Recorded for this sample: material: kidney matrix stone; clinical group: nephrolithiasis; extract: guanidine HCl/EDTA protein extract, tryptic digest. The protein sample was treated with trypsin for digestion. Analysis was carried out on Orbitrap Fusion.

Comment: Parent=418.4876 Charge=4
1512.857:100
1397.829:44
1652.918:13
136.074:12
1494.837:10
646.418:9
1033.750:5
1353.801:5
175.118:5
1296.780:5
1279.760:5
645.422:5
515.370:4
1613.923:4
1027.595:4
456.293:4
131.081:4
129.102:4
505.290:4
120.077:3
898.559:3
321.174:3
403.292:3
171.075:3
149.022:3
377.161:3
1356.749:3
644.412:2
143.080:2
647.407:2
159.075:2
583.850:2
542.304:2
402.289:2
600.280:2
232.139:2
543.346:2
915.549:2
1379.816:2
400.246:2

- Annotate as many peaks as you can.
  y1 +R 175.118
y6^2 400.246
y7 +V 898.559
y8 +E 1027.595
y10 +LR 1296.780
y11 +T 1397.829
y12 +D 1512.857
b2 +GT 159.075
y8-H2O^2 505.290
y10-NH3 1279.760
y11-H2O 1379.816
y12-H2O 1494.837
a2 131.081

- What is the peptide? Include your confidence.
  GTDTLREVQLRVQR
Estimated probability: 0.99

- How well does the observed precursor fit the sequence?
  The computed m/z is 418.4879; the error is therefore -0.6 ppm.

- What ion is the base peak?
  The ion at m/z 1512.857 is y12, corresponding to the last 12 residues (DTLREVQLRVQR), charge 1+.

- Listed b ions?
  b2.